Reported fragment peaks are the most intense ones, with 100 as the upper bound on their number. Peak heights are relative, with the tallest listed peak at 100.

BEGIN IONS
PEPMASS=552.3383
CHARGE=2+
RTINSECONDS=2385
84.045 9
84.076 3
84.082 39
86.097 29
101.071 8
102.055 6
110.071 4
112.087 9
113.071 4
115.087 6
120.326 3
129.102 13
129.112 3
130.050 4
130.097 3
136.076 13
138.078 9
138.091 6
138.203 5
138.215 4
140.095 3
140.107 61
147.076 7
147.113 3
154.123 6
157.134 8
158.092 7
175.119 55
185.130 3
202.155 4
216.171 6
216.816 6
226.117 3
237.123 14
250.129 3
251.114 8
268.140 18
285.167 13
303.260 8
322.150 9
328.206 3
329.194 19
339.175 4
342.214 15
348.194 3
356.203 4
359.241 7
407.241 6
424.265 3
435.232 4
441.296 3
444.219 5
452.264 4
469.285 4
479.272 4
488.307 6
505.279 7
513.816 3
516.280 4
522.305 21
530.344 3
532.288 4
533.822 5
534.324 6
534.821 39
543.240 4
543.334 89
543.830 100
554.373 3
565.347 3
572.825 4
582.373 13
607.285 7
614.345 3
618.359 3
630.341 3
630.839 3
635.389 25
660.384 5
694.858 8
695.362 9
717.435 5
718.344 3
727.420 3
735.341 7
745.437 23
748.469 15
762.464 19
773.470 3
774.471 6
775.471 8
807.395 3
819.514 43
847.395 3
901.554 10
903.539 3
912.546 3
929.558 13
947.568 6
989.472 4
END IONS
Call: QRAILYK[Propionyl]R (90%)
Monoisotopic mass: 1102.6611 Da
Error: +0.8 ppm
Intensity explained: 55%
Order not shown by the fragments: none
Fragment assignments:
Imm-Q-17	84.045
Imm-L/I	86.097
a1	101.071
Imm-R-17	112.087
Imm-R	129.112
Imm-Y	136.076
internal-AI-28	157.134
y1-17	158.092
y1	175.119
internal-AI	185.130
b2-17	268.140
b2	285.167
a3	328.206
b3-17	339.175
y2-17	342.214
internal-YK[Propionyl]	348.194
b3	356.203
y2	359.241
a4	441.296
b4-17	452.264
b4	469.285
y7^2	488.307
y3-17	505.279
y3	522.305
p-18^2	543.334
p-17^2	543.830
b5-17	565.347
b5	582.373
y4-17	618.359
y4	635.389
b6-18	727.420
b6	745.437
y5	748.469
y6	819.514
b7	929.558

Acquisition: The sample is from Homo sapiens. Experimental condition: strain: U2OS; material: cells (histone gel bands from total extract). Cleaved with trypsin. Tandem mass spectra were obtained on Q Exactive HF by means of HCD fragmentation.